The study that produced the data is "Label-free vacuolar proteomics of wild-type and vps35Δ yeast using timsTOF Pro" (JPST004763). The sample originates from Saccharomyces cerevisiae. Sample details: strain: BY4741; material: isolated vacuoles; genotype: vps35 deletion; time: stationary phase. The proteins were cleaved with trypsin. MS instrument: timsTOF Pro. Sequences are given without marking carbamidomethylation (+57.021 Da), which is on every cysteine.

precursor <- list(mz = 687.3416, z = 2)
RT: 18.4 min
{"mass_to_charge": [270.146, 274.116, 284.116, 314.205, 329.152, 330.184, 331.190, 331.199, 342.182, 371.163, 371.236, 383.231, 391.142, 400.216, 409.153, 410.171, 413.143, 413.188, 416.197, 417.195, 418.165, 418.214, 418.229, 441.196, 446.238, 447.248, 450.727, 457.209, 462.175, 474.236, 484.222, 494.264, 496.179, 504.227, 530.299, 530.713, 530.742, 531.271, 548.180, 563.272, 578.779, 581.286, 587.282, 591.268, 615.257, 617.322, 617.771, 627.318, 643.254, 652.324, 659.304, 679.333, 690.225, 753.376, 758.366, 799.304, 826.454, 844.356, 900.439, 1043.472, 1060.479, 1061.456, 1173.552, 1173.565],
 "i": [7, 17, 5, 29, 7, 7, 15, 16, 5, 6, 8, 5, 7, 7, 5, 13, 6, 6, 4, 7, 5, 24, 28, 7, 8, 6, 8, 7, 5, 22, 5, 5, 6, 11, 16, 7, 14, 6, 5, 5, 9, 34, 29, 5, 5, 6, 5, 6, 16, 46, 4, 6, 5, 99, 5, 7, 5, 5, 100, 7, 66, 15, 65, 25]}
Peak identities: 331.199 -> y3 +SPK | 418.229 -> y4 +S | 581.286 -> y5 +Y | 652.324 -> y6 +A | 753.376 -> y7 +T | 900.439 -> y8 +F | 450.727 -> y8++ | 1060.479 -> y9 +C | 530.742 -> y9++ | 1173.565 -> y10 +L | 587.282 -> y10++ | 314.205 -> b3 +SIL | 474.236 -> b4 +C | 1043.472 -> b9 | 400.216 -> y4-H2O | 563.272 -> y5-H2O | 578.779 -> y10-NH3++ | 391.142 -> internal CFT-H2O | 409.153 -> internal CFT
Potential peptides: {"SILCFTAYSSPK": "very high"}
Modified residues: only the fixed ones | Molecular formula: C62H96N14O19S | Precursor error: -0.8 ppm | Intensity explained: 58% | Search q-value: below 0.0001 | From protein: Autophagy-related protein 21 (ATG21, Q02887) | Species: Saccharomyces cerevisiae | Order taken from the database: S1-I2, S10-K12